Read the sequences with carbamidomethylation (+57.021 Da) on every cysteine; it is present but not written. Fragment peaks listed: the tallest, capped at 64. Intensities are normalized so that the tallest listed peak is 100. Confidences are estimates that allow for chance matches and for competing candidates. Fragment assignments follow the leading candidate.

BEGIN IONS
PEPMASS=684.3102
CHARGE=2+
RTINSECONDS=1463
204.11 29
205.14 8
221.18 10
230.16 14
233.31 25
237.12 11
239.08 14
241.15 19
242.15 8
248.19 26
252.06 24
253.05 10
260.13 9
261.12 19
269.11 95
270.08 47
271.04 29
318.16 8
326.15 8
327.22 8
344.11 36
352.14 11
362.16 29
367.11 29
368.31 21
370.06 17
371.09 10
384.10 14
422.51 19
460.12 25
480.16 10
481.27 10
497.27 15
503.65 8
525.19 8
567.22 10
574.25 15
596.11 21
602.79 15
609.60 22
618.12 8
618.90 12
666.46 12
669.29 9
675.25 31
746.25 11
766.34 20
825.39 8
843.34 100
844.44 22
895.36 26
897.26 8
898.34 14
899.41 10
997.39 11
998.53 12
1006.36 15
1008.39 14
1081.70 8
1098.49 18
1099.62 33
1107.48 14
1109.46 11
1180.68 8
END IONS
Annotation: 248.19 -> y2; 460.12 -> y4; 574.25 -> y5; 746.25 -> y7; 843.34 -> y8; 1006.36 -> y9; 503.65 -> y9(2+); 1107.48 -> y10; 602.79 -> y11(2+); 261.12 -> b2; 362.16 -> b3; 525.19 -> b4; 230.16 -> y2-H2O; 825.39 -> y8-H2O; 344.11 -> b3-H2O; 497.27 -> a4; 766.34 -> a7; 675.25 -> parent-H2O(2+); 844.44 -> y8 13C
Ranked matches:
#1 YPTYPGDNPDTK, 0.99
Theoretical neutral mass: 1366.6041 Da; Precursor neutral mass: 1366.606 Da; Residues the ladder does not order: G6-D7, P9-D10, T11-K12

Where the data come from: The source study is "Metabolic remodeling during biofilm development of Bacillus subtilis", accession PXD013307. Sample origin: Bacillus subtilis subsp. subtilis NCIB 3610 = ATCC 6051 = DSM 10. Digestion was done with trypsin. Method used for fragmentation: HCD. Fragments were measured at unit resolution, so match them within 0.5 m/z.